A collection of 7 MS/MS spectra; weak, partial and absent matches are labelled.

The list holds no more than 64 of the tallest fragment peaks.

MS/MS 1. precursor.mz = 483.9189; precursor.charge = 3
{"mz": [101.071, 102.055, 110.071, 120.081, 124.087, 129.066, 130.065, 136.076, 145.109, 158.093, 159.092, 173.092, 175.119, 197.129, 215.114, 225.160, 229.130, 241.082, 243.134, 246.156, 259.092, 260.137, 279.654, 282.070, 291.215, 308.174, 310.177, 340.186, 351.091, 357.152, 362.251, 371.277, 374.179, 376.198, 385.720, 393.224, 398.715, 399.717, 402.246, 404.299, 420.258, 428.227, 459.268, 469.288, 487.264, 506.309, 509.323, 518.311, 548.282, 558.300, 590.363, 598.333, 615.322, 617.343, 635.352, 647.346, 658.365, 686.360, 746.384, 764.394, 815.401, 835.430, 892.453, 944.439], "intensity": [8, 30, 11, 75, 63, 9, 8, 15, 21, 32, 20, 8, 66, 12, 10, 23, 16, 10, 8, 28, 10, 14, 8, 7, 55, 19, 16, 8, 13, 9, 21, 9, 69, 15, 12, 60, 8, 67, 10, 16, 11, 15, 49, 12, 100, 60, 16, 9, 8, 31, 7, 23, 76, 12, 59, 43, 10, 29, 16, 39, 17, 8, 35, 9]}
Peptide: [+144.1021]-N[+0.9840]NLAGAEELFAR
Certainty: strong, 95%
PTMs: an iTRAQ 4-plex tag on the N-terminus and deamidation on N1
Molecular formula: C60[13C]3H100N17[15N]O21
Error: -2.3 ppm
Explained intensity: 64%
Precursor neutral mass: 1448.735 Da
Residues the ladder does not order: none
What each peak is:
* 487.264 = b3
* 615.322 = b5
* 120.081 = imm. F
* 374.179 = b2
* 175.119 = y1
* 506.309 = y4
* 393.224 = y3
* 635.352 = y5
* 459.268 = a3
* 764.394 = y6
* 892.453 = y8
* 158.093 = y1-NH3
* 558.300 = b4
* 102.055 = imm. E
* 686.360 = b6
* 246.156 = y2
* 145.109 = intact tag
* 815.401 = b7
* 229.130 = y2-NH3
* 746.384 = y6-H2O
* 376.198 = y3-NH3
* 260.137 = b1
* 617.343 = y5-H2O
* 259.092 = internal EE
* 241.082 = internal EE-H2O
* 658.365 = a6
* 944.439 = b8
* 129.066 = internal AG
* 357.152 = b2-NH3
* 101.071 = internal AG-CO
* 835.430 = y7
* 243.134 = internal EL

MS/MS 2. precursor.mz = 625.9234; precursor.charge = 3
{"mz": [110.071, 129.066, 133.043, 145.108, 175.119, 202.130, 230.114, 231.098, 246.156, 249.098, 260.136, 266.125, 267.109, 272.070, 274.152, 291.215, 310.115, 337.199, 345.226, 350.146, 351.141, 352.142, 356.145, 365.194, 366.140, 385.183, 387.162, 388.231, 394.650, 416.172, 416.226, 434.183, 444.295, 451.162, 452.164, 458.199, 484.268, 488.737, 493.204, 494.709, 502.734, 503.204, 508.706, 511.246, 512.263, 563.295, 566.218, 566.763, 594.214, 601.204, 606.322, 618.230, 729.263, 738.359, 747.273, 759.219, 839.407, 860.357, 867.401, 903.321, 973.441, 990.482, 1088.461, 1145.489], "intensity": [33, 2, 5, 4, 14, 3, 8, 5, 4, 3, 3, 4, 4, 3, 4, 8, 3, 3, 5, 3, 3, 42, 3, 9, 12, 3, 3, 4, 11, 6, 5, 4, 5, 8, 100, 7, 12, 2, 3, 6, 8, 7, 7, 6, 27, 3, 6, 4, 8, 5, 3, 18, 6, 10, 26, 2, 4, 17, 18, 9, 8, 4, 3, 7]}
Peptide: [+144.1021]-EC[+57.0215]C[+57.0215]HGDLLEC[+57.0215]AD[-18.0106]DR
Certainty: weak, 45%
Not ruled out: [+144.1021]-EC[+57.0215]C[+57.0215]HGDLLEC[+57.0215]ADD[-18.0106]R (weak, 45%)
Precursor neutral mass: 1874.748 Da
What each peak is (top candidate):
* 452.164 = b6^2
* 110.071 = imm. H
* 747.273 = y6
* 618.230 = y5
* 860.357 = y7
* 175.119 = y1
* 366.140 = b4^2
* 394.650 = b5^2
* 903.321 = b6
* 594.214 = b3
* 973.441 = y8
* 508.706 = b7^2
* 458.199 = y4
* 1145.489 = y10
* 729.263 = y6-H2O
* 416.172 = b2-H2O
* 566.218 = a3
* 601.204 = y5-NH3
* 133.043 = imm. C(cam)
* 434.183 = b2
* 246.156 = a1
* 274.152 = b1
* 145.108 = intact tag
* 1088.461 = y9
* 310.115 = internal HGD
* 387.162 = y3

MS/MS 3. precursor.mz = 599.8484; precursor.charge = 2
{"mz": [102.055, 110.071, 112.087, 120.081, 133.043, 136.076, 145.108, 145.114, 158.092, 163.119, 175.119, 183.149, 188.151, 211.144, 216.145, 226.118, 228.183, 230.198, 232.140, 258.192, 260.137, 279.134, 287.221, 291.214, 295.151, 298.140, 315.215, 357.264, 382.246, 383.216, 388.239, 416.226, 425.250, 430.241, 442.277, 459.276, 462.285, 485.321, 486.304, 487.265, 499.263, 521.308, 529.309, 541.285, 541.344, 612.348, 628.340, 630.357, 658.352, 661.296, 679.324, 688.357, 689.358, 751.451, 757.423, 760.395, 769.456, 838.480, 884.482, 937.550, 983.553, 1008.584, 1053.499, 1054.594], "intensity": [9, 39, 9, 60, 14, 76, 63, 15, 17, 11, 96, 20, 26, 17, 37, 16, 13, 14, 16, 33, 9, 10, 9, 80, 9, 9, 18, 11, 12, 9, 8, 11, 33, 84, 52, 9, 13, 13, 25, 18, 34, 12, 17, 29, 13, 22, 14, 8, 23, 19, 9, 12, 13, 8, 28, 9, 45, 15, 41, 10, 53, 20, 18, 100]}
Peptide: [+144.1021]-AVDS[+27.9949]LVPIGR
Certainty: moderate, 75%
Precursor neutral mass: 1197.682 Da
What each peak is:
* 175.119 = y1
* 430.241 = b3
* 145.108 = intact tag
* 983.553 = y9
* 442.277 = y4
* 769.456 = y7
* 884.482 = y8
* 216.145 = b1
* 425.250 = y4-NH3
* 757.423 = b6
* 188.151 = a1
* 658.352 = b5
* 315.215 = b2
* 158.092 = y1-NH3
* 232.140 = y2
* 541.344 = y5
* 287.221 = a2
* 112.087 = imm. R-NH3
* 630.357 = a5
* 751.451 = y7-H2O

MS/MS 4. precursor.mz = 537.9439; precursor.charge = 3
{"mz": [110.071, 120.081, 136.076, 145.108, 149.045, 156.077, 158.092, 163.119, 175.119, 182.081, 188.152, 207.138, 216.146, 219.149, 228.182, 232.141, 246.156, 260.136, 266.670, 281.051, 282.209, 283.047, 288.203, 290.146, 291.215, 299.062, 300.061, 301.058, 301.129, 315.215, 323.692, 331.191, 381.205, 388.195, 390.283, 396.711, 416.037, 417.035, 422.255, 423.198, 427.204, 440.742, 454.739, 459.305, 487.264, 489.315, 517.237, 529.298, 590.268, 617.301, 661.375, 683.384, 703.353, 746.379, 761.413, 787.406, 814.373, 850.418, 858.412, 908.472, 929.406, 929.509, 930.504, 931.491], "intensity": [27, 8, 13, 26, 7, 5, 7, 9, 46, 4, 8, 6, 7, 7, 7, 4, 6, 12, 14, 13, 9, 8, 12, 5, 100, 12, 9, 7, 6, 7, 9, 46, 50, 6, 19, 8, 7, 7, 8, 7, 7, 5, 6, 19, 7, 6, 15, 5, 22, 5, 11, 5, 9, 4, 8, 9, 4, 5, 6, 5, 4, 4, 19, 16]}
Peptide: [+144.1021]-K[+144.1021]DNDFIYHDR selected as M+1
Certainty: very strong, 99%
PTMs: an iTRAQ 4-plex tag on the N-terminus and an iTRAQ 4-plex tag on K1
Molecular formula: C66[13C]6H107N19[15N]2O21
Explained intensity: 33%
Precursor neutral mass: 1610.810 Da (M+1 peak)
Residues the ladder does not order: K1-D2
What each peak is:
* 381.205 = b4^2
* 175.119 = y1
* 110.071 = imm. H
* 145.108 = intact tag
* 590.268 = y4
* 266.670 = b2^2
* 136.076 = imm. Y
* 703.353 = y5
* 323.692 = b3^2
* 120.081 = imm. F
* 427.204 = y3
* 158.092 = y1-NH3
* 454.739 = b5^2
* 850.418 = y6
* 908.472 = b5
* 290.146 = y2

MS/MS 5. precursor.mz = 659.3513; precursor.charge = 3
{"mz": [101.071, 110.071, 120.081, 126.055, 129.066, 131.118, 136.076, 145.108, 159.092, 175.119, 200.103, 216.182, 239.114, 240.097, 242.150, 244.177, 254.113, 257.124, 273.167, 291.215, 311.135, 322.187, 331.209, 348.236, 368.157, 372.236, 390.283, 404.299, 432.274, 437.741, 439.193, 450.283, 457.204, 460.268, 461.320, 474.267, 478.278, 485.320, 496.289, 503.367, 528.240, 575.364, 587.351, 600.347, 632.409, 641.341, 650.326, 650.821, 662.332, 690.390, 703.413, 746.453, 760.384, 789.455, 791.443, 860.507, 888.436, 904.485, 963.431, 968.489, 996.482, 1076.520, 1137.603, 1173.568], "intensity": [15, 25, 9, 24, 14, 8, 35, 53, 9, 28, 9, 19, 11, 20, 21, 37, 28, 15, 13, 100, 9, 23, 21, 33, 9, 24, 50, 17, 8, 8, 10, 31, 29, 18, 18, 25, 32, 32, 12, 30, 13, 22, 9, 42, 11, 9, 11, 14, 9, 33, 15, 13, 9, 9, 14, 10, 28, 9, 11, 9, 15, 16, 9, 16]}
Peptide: [+144.1021]-QVIDC[+57.0215]QLADVN[+0.9840]NLGK[+144.1021]
Certainty: strong, 95%
PTMs: an iTRAQ 4-plex tag on the N-terminus, carbamidomethylation on C5, deamidation on N11 and an iTRAQ 4-plex tag on K15
Molecular formula: C78[13C]6H142N22[15N]2O28S
Error: +1.6 ppm
Explained intensity: 36%
Precursor neutral mass: 1975.032 Da
Residues the ladder does not order: L7-A8
What each peak is:
* 291.215 = y1
* 145.108 = intact tag
* 600.347 = b4
* 348.236 = y2
* 690.390 = y5
* 485.320 = b3
* 888.436 = b6
* 372.236 = b2
* 575.364 = y4
* 331.209 = y2-NH3
* 461.320 = y3
* 101.071 = imm. Q
* 273.167 = b1
* 904.485 = y7
* 789.455 = y6
* 760.384 = b5

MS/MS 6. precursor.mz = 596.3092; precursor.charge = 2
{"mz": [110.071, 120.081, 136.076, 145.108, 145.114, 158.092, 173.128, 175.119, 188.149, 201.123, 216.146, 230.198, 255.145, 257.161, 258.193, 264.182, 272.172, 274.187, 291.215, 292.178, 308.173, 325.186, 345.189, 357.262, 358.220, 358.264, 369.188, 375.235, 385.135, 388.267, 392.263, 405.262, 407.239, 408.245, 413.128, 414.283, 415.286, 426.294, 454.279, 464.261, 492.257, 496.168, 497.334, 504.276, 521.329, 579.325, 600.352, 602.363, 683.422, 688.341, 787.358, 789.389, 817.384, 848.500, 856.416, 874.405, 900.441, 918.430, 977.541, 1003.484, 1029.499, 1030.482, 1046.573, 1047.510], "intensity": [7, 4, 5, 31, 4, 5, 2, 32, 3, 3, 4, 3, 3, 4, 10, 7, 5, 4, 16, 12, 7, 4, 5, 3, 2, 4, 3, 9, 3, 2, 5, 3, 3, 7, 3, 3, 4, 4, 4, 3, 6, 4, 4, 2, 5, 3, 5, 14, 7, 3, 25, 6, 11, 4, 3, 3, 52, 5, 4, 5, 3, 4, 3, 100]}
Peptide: [+144.1021]-FLGD[-18.0106]EETVR
Certainty: weak, 60%
Not ruled out: [+144.1021]-FLGDE[-18.0106]ETVR (very weak, 25%)
Precursor neutral mass: 1190.604 Da
What each peak is (top candidate):
* 900.441 = y8
* 175.119 = y1
* 145.108 = intact tag
* 787.358 = y7
* 292.178 = b1
* 817.384 = b6
* 375.235 = y3
* 264.182 = a1
* 789.389 = a6
* 158.092 = y1-NH3
* 918.430 = b7
* 120.081 = imm. F
* 257.161 = y2-NH3
* 274.187 = y2
* 413.128 = internal GD[-18.0106]EE
* 405.262 = b2
* 688.341 = b5
* 504.276 = y4

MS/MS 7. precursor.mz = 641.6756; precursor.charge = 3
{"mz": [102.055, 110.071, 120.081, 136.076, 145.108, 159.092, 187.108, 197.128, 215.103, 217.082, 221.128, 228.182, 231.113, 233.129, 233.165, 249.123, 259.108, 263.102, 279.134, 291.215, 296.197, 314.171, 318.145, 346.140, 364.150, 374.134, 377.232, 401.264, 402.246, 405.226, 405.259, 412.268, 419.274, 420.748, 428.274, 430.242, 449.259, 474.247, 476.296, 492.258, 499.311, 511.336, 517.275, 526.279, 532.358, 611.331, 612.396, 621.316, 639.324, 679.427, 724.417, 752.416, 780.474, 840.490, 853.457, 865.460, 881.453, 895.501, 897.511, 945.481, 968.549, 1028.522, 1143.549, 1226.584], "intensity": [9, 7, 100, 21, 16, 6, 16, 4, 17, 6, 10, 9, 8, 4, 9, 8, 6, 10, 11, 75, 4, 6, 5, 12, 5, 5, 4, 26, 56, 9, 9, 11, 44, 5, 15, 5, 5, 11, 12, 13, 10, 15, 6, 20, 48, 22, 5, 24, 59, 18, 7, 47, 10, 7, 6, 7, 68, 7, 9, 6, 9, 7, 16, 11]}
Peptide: [+144.1021]-PYSFIEFDTFIQK[+144.1021]
Certainty: very strong, 99%
PTMs: an iTRAQ 4-plex tag on the N-terminus and an iTRAQ 4-plex tag on K13
Molecular formula: C88[13C]6H135N17[15N]2O24
Error: -1.0 ppm
Explained intensity: 75%
Precursor neutral mass: 1922.005 Da
Residues the ladder does not order: P1-Y2
What each peak is:
* 120.081 = imm. F
* 291.215 = y1
* 881.453 = b6
* 639.324 = b4
* 402.246 = y2-NH3
* 532.358 = y3
* 752.416 = b5
* 419.274 = y2
* 401.264 = y2-H2O
* 621.316 = b4-H2O
* 611.331 = a4
* 136.076 = imm. Y
* 679.427 = y4
* 1143.549 = b8
* 145.108 = intact tag
* 492.258 = b3
* 346.140 = internal FDT-H2O
* 474.247 = b3-H2O
* 1226.584 = b9-H2O
* 263.102 = internal FD
* 780.474 = y5
* 221.128 = internal TF-CO
* 405.226 = b2
* 102.055 = imm. E
* 231.113 = internal TF-H2O
* 249.123 = internal TF
* 724.417 = a5
* 1028.522 = b7
* 895.501 = y6
* 853.457 = a6
* 217.082 = internal DT
* 364.150 = internal FDT
* 377.232 = a2

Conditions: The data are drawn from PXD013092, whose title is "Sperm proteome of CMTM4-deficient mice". The sample derives from Mus musculus. Proteolysis was carried out with trypsin. Spectra from Q Exactive.